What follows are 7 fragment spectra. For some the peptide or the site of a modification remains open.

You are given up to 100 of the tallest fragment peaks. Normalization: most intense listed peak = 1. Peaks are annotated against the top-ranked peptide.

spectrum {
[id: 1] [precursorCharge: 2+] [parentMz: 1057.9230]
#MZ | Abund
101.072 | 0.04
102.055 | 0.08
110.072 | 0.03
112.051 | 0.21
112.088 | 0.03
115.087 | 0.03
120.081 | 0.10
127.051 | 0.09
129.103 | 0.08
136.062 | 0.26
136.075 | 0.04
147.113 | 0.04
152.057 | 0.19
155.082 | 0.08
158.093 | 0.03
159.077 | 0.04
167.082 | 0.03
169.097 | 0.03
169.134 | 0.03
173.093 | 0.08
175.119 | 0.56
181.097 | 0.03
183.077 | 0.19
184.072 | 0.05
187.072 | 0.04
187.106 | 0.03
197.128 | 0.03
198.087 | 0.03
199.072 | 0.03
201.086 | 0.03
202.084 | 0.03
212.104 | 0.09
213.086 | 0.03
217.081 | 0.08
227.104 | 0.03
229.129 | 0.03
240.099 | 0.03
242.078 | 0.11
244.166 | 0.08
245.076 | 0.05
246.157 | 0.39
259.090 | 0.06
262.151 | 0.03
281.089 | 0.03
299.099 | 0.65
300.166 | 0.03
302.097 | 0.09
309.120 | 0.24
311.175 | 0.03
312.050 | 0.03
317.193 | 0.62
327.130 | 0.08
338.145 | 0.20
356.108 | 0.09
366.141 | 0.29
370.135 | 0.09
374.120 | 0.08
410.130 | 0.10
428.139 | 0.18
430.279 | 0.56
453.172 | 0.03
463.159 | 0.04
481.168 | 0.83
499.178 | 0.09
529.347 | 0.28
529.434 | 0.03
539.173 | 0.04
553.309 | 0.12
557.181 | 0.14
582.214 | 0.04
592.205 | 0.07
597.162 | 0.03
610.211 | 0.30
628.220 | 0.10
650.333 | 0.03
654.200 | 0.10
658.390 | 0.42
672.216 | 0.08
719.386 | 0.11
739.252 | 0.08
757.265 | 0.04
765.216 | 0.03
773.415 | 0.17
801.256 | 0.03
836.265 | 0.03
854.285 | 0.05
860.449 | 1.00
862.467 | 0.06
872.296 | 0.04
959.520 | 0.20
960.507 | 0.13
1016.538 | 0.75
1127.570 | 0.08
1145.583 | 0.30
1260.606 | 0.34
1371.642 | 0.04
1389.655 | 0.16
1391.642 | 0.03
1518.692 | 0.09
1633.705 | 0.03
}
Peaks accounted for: a1 = 102.06, Imm-R-NH3 = 112.09, y1-NH3 = 158.09, int(EG-CO) = 159.08, int(VS-H2O) = 169.10, a2 = 173.09, y1 = 175.12, b2-H2O = 183.08, int(EG) = 187.07, int(VS) = 187.11, b2 = 201.09, int(DE-CO) = 217.08, y2-NH3 = 229.13, b3-H2O = 240.10, int(DE) = 245.08, y2 = 246.16, y3-NH3 = 300.17, int(GDE) = 302.10, y3 = 317.19, b4-H3PO4 = 327.13, int(DEE-H2O) = 356.11, int(DEE) = 374.12, y4 = 430.28, b6-H3PO4 = 499.18, y5 = 529.35, b6 = 597.16, b7-H3PO4 = 628.22, y6 = 658.39, b8-H3PO4 = 757.27, y7 = 773.42, y8 = 860.45, b9-H3PO4 = 872.30, y9 = 959.52, y10 = 1016.54, y11-H2O = 1127.57, y11 = 1145.58, y12 = 1260.61, y13-H2O = 1371.64, y13 = 1389.66, y14 = 1518.69, y15 = 1633.71
Best match: EAGS[+79.9663]GDEEDEGVSDEVLAAR [0.99]
PTMs: phosphorylation on S4 | Cleavages seen: 16 of 19 | From protein: Topoisomerase 1-associated factor 1 (tof-1, Q7S2A9) | Order taken from the database: E1-A2, G3-G5

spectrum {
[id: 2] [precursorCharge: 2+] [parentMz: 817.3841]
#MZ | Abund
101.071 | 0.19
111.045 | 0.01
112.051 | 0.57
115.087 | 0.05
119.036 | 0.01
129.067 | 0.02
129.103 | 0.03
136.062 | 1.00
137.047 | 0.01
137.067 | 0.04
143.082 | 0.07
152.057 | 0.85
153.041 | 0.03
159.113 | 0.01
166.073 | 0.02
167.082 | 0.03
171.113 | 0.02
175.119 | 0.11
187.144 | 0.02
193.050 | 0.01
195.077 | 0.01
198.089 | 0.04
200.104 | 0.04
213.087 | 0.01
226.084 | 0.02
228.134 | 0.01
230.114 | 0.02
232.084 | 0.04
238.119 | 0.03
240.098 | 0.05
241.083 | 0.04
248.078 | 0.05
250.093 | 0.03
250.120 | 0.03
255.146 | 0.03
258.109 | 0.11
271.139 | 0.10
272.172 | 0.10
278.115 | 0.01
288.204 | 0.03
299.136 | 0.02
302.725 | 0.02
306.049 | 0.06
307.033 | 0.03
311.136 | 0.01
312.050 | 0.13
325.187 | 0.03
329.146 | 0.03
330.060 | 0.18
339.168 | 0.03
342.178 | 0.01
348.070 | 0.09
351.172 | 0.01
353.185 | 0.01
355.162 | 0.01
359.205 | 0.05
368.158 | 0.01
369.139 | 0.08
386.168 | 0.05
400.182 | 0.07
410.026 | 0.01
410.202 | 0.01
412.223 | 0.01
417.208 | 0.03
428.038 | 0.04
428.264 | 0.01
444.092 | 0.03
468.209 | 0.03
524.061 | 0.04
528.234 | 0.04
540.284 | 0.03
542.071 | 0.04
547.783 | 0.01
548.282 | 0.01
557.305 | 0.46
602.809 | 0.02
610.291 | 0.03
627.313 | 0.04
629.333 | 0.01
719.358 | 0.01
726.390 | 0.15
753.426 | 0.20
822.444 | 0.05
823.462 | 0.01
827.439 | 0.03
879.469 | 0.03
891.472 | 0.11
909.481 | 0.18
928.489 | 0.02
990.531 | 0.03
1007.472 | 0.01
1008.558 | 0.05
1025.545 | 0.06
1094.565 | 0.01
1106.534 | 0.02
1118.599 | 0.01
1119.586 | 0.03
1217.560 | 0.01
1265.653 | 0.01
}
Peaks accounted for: Imm-Q = 101.07, a2 = 115.09, b2 = 143.08, y1 = 175.12, y2-NH3 = 255.15, b3 = 271.14, y2 = 272.17, int(AQE-H2O) = 311.14, int(AQE) = 329.15, y3-NH3 = 342.18, y3 = 359.21, int(QEQ-H2O) = 368.16, int(QEQ) = 386.17, b4 = 400.18, b5 = 528.23, y5-NH3 = 540.28, y5 = 557.31, b6-NH3 = 610.29, b6 = 627.31, y7 = 753.43, y8-H3PO4 = 822.44, y9-H3PO4 = 909.48, y9 = 1007.47, y10-H3PO4 = 1008.56, y10 = 1106.53, y11-NH3 = 1217.56, y12-H3PO4 = 1265.65
Best match: AAQEQVSS[+79.9663]PVPTSPR [0.75]; alternatively AAQEQVS[+79.9663]SPVPTSPR [0.20]
From protein: Putative zinc-finger domain-containing protein (NCU00550, V5IRF7)

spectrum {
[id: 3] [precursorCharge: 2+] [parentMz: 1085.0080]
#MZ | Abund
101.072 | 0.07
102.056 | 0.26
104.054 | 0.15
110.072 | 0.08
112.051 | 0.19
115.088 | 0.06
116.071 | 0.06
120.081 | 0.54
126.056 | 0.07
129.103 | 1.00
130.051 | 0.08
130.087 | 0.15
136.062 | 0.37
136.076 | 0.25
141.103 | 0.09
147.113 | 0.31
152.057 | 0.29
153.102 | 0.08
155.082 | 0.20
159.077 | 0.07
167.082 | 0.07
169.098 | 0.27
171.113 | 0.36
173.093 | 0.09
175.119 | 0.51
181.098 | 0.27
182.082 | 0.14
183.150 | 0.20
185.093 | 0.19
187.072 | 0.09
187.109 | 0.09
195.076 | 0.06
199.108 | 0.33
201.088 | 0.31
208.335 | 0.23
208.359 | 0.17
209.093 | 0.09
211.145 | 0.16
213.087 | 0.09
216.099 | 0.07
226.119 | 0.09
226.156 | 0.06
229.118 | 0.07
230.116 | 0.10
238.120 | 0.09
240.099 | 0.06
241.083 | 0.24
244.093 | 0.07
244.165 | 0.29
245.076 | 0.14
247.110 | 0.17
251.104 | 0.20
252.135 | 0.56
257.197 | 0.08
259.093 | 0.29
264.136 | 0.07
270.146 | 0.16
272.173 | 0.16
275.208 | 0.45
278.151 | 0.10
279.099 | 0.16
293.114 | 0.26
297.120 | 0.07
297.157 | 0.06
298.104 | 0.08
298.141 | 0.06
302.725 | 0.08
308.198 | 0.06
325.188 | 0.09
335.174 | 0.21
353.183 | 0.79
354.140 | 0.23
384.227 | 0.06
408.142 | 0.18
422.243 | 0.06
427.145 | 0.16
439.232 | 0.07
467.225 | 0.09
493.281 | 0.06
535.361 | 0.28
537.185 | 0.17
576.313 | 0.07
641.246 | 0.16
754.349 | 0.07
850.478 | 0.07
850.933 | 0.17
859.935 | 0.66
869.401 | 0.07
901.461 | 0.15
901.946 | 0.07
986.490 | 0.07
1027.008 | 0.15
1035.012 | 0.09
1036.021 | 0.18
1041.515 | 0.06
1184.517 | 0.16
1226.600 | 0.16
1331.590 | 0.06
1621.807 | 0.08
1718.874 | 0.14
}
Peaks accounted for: Imm-E = 102.06, Imm-F = 120.08, y1-H2O = 129.10, y1-NH3 = 130.09, y1 = 147.11, a2 = 171.11, b2-H2O = 181.10, b2 = 199.11, b3-H2O = 252.14, y2-H2O = 257.20, b3 = 270.15, y2 = 275.21, int(PPI) = 308.20, int(PIN) = 325.19, b4-H3PO4 = 353.18, int(PPIN) = 422.24, int(PPINA) = 493.28, y4 = 535.36, y16-H2O^2+ = 850.93, y16^2+ = 859.94, y17-H3PO4^2+ = 901.46, prec-H3PO4^2+ = 1036.02, y11 = 1226.60, y15 = 1621.81, y16 = 1718.87
Best match: TPAT[+79.9663]PPINASSSDEADFIKK [0.90]
PTMs: phosphorylation on T4 | Cleavages seen: 8 of 19 | From protein: Uncharacterized protein (NCU06588, Q7S8M6) | Order taken from the database: T1-P2, P6-A9, S10-D16, F17-I18

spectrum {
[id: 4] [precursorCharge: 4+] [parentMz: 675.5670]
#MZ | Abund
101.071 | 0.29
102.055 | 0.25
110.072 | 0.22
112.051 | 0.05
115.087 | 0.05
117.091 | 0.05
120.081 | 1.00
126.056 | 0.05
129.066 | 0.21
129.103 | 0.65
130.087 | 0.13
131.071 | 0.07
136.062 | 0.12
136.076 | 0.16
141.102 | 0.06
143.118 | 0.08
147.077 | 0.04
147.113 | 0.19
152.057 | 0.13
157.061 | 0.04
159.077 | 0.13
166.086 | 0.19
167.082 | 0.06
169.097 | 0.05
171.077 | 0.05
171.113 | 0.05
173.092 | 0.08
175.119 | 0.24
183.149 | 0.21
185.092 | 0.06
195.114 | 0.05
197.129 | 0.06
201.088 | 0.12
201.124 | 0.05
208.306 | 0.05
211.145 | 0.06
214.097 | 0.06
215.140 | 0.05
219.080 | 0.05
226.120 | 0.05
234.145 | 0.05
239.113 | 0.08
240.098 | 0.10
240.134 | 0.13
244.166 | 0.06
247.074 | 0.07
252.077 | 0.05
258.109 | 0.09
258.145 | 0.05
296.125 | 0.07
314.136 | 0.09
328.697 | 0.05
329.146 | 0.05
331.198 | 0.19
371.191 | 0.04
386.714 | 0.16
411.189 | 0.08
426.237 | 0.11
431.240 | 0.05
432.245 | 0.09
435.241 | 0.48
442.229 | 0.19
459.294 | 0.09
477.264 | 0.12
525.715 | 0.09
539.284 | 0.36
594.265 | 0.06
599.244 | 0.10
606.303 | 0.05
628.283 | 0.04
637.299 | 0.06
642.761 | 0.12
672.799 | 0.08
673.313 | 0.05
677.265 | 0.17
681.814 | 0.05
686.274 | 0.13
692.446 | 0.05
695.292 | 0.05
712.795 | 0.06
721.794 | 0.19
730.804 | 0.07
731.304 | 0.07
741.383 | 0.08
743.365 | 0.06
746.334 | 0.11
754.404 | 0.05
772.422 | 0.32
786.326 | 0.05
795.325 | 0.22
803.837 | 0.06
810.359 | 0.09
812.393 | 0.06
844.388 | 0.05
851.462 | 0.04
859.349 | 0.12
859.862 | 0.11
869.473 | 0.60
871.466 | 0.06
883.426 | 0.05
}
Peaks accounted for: a2 = 101.07, Imm-E = 102.06, Imm-H = 110.07, Imm-F = 120.08, b2 = 129.07, y1-H2O = 129.10, y1-NH3 = 130.09, y1 = 147.11, int(AS) = 159.08, int(PS-H2O) = 167.08, int(AE-CO) = 173.09, int(LP-CO) = 183.15, int(PS) = 185.09, int(PP) = 195.11, int(AE) = 201.09, int(LP) = 211.15, y2 = 234.15, int(EQ-H2O) = 240.10, int(EQ) = 258.11, y7^3+ = 258.15, int(PSE-H2O) = 296.13, int(PSE) = 314.14, int(AEQ) = 329.15, y3 = 331.20, int(EQL) = 371.19, y7^2+ = 386.71, int(PPSE) = 411.19, y8-H2O^2+ = 426.24, y8^2+ = 435.24, int(AEQL) = 442.23, y4 = 459.29, b10-H2O^2+ = 525.72, int(PPSEK) = 539.28, b11-H2O^2+ = 599.24, b6 = 606.30, b12-H2O^2+ = 642.76, b14-H3PO4^2+ = 681.81, b13-H2O^2+ = 686.27, b14-H2O^2+ = 721.79, b14^2+ = 730.80, b14^2+ isotope = 731.30, b7 = 743.37, b15-H3PO4^2+ = 746.33, y7-H2O = 754.40, y7 = 772.42, b15-H2O^2+ = 786.33, b15^2+ = 795.33, b16-H3PO4^2+ = 810.36, y8-H2O = 851.46, b16^2+ = 859.35, y8 = 869.47, b9-H2O = 883.43
Best match: GASSFRHSAS[+79.9663]FSSAEQLPPSEKPSK [0.35]; alternatively GASSFRHSASFS[+79.9663]SAEQLPPSEKPSK [0.20]; alternatively GASSFRHS[+79.9663]ASFSSAEQLPPSEKPSK [0.20]; alternatively GASSFRHSASFSS[+79.9663]AEQLPPSEKPSK [0.10]
From protein: Serine/threonine-protein kinase ste20 (stk-4, Q7RZD3)

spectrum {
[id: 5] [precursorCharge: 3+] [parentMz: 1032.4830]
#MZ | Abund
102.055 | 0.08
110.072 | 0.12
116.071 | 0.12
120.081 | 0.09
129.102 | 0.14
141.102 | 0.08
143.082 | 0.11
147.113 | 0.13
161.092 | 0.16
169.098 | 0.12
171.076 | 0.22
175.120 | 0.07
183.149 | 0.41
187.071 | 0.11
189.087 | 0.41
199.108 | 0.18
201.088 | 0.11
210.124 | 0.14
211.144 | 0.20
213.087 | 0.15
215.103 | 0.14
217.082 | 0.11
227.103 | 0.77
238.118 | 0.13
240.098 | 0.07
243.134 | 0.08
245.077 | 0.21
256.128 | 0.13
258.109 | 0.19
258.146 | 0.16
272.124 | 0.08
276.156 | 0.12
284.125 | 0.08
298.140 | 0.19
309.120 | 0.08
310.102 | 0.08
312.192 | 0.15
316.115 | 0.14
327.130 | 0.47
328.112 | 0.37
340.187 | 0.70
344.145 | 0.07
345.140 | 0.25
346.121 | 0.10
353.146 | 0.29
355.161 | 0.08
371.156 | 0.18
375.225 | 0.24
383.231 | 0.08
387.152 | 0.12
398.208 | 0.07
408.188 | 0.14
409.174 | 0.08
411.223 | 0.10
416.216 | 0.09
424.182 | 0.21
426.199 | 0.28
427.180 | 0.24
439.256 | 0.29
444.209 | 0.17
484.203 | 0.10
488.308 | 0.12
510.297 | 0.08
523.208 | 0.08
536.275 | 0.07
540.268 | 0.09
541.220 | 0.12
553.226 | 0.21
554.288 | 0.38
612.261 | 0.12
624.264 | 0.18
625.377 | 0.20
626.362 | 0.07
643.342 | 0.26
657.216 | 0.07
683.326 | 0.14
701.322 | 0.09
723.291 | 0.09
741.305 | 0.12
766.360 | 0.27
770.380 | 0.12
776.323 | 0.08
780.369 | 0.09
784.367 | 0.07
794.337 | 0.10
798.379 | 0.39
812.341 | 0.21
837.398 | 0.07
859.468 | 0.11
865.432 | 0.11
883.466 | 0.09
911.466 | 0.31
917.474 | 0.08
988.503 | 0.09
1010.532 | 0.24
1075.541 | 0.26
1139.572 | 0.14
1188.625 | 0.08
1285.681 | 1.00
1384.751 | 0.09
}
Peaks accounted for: Imm-E = 102.06, Imm-H = 110.07, Imm-F = 120.08, y1-H2O = 129.10, y1 = 147.11, a2 = 161.09, b2-H2O = 171.08, b2 = 189.09, b3-H2O = 258.11, y2-H2O = 258.15, int(AEA) = 272.12, y2 = 276.16, int(EAP) = 298.14, int(DAE) = 316.12, int(PEI) = 340.19, int(VDE) = 344.15, b4-H3PO4 = 345.14, y3 = 375.23, int(DAEA) = 387.15, int(APEI) = 411.22, int(EAPE) = 427.18, int(PEIV) = 439.26, b5-H3PO4 = 444.21, y4 = 488.31, y11^2+ = 643.34, b6 = 657.22, int(PEIVDE) = 683.33, y7 = 859.47, y15^2+ = 865.43, y8 = 988.50, y9 = 1075.54, y10 = 1188.63, y11 = 1285.68, y12 = 1384.75
Best match: STSS[+79.9663]VDAEAPEIVDETVPLSESFHIVEK [0.40]; alternatively STS[+79.9663]SVDAEAPEIVDETVPLSESFHIVEK [0.35]; alternatively STSSVDAEAPEIVDET[+79.9663]VPLSESFHIVEK [0.15]; alternatively S[+79.9663]TSSVDAEAPEIVDETVPLSESFHIVEK [0.05]
From protein: Uncharacterized protein (NCU01283, V5IMD1)

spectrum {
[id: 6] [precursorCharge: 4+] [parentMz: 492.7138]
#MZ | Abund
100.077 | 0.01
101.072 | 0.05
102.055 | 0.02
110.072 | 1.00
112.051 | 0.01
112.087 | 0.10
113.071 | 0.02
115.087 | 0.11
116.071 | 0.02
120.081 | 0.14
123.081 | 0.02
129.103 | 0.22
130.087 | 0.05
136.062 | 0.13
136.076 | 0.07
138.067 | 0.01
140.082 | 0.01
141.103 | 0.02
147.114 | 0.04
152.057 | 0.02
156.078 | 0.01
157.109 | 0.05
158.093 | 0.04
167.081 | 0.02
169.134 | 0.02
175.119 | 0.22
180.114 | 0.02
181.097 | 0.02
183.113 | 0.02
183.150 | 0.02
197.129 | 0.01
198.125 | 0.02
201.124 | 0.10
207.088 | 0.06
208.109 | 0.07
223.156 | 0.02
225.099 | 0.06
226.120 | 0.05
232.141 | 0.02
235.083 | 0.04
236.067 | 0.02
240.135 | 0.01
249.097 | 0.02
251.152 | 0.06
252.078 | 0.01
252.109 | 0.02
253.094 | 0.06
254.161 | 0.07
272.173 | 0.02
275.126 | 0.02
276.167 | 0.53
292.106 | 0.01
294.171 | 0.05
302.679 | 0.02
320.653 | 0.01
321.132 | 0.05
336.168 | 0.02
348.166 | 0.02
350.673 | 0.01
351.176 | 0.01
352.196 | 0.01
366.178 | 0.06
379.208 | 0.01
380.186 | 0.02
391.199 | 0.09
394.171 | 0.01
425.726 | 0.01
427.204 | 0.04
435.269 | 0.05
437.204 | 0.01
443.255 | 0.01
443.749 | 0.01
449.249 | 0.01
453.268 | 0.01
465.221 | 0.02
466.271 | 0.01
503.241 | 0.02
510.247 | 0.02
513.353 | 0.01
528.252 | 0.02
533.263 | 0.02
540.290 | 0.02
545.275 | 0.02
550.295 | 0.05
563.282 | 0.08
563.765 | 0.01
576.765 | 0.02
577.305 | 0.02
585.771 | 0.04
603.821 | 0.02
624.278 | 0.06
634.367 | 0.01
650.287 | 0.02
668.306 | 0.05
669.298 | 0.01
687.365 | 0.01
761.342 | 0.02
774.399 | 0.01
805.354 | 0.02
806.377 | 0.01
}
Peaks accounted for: Imm-E = 102.06, Imm-H = 110.07, Imm-R-NH3 = 112.09, y1-H2O = 157.11, y1-NH3 = 158.09, y1 = 175.12, int(HL-CO) = 223.16, int(HL) = 251.15, b4-NH3^2+ = 253.09, b2 = 254.16, int(HH) = 275.13, y2 = 276.17, y6^2+ = 350.67, int(HLD) = 366.18, y3 = 391.20, int(DHHL) = 503.24, b9-H3PO4^2+ = 528.25, y9^2+ = 533.26, y5-H2O = 545.28, y5 = 563.28, b10-H3PO4^2+ = 585.77, y11-H2O^2+ = 650.29, b6-H3PO4 = 668.31, b7-H3PO4 = 805.35
Best match: RPT[+79.9663]SEDHHLDHATDTR [0.50]; alternatively RPTS[+79.9663]EDHHLDHATDTR [0.45]
From protein: Uncharacterized protein (NCU00388, Q7RYS2)

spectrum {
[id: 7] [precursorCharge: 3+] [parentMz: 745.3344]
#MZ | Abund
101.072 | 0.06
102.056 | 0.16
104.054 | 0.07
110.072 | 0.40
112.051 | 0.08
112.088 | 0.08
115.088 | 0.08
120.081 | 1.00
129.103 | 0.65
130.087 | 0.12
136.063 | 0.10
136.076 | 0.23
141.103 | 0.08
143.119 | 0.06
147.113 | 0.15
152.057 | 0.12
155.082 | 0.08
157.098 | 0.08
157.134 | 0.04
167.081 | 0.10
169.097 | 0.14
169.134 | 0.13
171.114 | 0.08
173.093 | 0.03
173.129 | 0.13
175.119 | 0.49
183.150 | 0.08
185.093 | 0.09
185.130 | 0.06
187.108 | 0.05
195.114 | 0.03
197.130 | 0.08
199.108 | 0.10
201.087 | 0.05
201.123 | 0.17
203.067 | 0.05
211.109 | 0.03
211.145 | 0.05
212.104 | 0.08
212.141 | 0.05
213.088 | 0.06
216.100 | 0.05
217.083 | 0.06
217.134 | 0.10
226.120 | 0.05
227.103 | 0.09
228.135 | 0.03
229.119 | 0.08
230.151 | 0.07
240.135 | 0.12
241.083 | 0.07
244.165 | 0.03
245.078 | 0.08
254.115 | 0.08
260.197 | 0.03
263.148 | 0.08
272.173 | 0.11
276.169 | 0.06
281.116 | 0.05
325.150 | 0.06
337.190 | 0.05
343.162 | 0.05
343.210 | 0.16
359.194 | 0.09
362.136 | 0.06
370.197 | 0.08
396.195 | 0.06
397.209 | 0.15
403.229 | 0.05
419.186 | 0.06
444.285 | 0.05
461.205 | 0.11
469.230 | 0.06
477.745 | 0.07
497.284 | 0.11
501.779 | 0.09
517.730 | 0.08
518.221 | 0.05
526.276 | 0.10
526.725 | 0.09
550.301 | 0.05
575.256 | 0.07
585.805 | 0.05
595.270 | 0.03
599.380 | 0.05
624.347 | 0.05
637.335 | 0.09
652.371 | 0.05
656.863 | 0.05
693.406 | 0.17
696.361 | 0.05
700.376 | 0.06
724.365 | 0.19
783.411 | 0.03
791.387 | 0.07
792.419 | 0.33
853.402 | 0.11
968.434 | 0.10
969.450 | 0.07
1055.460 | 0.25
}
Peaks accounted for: Imm-E = 102.06, Imm-R-NH3 = 112.09, Imm-F = 120.08, y1 = 175.12, b2-H2O = 212.14, b2 = 230.15, b3 = 359.19, y3 = 403.23, y4 = 550.30, y5 = 637.34, y6 = 724.37, y7 = 853.40, y8 = 968.43, y9 = 1055.46
Best match: TKEKS[+79.9663]PSGNGLSDESSFLDR [0.80]; alternatively TKEKSPS[+79.9663]GNGLSDESSFLDR [0.15]
From protein: MAP kinase kinase kinase (os-4, Q1K904)

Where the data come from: Organism of origin: Neurospora crassa. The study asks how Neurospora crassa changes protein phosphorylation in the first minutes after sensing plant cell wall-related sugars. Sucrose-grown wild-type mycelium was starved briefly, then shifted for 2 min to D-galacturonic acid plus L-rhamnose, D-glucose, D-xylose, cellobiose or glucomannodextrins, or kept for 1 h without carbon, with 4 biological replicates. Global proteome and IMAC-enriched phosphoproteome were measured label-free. The sample was digested using trypsin. Source instrument: Q Exactive.